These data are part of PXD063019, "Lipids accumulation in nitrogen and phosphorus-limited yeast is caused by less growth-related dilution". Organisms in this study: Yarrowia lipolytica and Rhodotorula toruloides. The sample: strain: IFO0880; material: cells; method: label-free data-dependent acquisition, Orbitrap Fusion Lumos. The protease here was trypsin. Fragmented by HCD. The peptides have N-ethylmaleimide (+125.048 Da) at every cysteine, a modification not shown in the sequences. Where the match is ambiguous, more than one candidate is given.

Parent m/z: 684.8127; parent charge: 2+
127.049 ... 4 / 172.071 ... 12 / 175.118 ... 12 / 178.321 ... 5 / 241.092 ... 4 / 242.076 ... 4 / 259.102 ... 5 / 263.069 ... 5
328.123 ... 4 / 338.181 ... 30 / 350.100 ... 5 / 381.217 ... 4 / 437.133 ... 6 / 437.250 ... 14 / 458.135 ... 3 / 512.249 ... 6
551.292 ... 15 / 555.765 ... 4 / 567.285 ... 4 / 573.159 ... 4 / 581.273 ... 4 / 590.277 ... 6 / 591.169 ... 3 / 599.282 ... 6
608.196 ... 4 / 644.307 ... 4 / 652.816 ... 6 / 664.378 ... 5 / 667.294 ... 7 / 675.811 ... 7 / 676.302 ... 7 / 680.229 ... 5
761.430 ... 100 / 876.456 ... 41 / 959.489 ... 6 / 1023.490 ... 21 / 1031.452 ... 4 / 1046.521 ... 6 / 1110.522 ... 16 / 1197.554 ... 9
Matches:
#1 GNSSM(+15.99)DPLNVYR | very strong, 99%
Theoretical neutral mass: 1367.6140 Da | Precursor error: -2.3 ppm | Bonds covered: 10 of 11 | Neutral mass: 1367.611 Da
Peak annotations:
127.049 ... 4 [?] / 172.071 ... 12 [b2] / 175.118 ... 12 [y1] / 178.321 ... 5 [?] / 241.092 ... 4 [b3-H2O] / 242.076 ... 4 [b3-NH3] / 259.102 ... 5 [b3] / 263.069 ... 5 [internal-M(+15.99)D]
328.123 ... 4 [b4-H2O] / 338.181 ... 30 [y2] / 350.100 ... 5 [internal-SM(+15.99)D] / 381.217 ... 4 [y6^2] / 437.133 ... 6 [internal-SSM(+15.99)D] / 437.250 ... 14 [y3] / 458.135 ... 3 [?] / 512.249 ... 6 [y8^2]
551.292 ... 15 [y4] / 555.765 ... 4 [y9^2] / 567.285 ... 4 [y10-CH4SO^2] / 573.159 ... 4 [?] / 581.273 ... 4 [?] / 590.277 ... 6 [y10-H2O^2] / 591.169 ... 3 [b6-NH3] / 599.282 ... 6 [y10^2]
608.196 ... 4 [b6] / 644.307 ... 4 [?] / 652.816 ... 6 [precursor-CH4SO^2] / 664.378 ... 5 [y5] / 667.294 ... 7 [?] / 675.811 ... 7 [precursor-H2O^2] / 676.302 ... 7 [precursor-NH3^2] / 680.229 ... 5 [?]
761.430 ... 100 [y6] / 876.456 ... 41 [y7] / 959.489 ... 6 [y8-CH4SO] / 1023.490 ... 21 [y8] / 1031.452 ... 4 [b10] / 1046.521 ... 6 [y9-CH4SO] / 1110.522 ... 16 [y9] / 1197.554 ... 9 [y10]